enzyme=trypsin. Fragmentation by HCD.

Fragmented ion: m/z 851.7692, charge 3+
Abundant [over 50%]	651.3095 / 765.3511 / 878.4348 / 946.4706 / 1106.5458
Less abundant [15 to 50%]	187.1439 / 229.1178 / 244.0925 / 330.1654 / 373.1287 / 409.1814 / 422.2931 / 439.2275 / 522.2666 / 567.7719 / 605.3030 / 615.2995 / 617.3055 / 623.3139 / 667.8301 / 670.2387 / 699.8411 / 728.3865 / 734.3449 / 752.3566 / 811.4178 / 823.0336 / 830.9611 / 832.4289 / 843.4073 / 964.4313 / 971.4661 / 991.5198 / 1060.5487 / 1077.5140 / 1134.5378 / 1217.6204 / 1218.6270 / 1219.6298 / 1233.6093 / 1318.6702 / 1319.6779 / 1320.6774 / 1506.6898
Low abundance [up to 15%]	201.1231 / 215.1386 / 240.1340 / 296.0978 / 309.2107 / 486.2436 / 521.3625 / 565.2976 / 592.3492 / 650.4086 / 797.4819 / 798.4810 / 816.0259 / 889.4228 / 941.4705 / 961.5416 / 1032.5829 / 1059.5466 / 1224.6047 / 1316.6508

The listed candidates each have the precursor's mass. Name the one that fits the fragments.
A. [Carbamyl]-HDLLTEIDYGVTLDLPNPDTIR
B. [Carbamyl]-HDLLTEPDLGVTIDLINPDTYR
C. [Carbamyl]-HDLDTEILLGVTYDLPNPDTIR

[Carbamyl]-HDLLTEPDLGVTIDLINPDTYR, candidate B.

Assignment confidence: 99%
Fragment assignments: 187.1439 int LT-CO, 201.1231 int VT, 215.1386 int LT, 229.1178 int DL, 296.0978 b2+, 330.1654 int TID, 409.1814 b3+, 439.2275 y3+, 522.2666 b4+, 567.7719 b10++, 605.3030 b5-H2O+, 617.3055 b11++, 623.3139 b5+, 651.3095 y5+, 667.8301 b12++, 734.3449 b6-H2O+, 752.3566 b6+, 765.3511 y6+, 878.4348 y7+, 964.4313 b8+, 991.5198 y8+, 1077.5140 b9+, 1106.5458 y9+, 1134.5378 b10+, 1219.6298 y10+, 1233.6093 b11+, 1316.6508 b12-H2O+, 1320.6774 y11+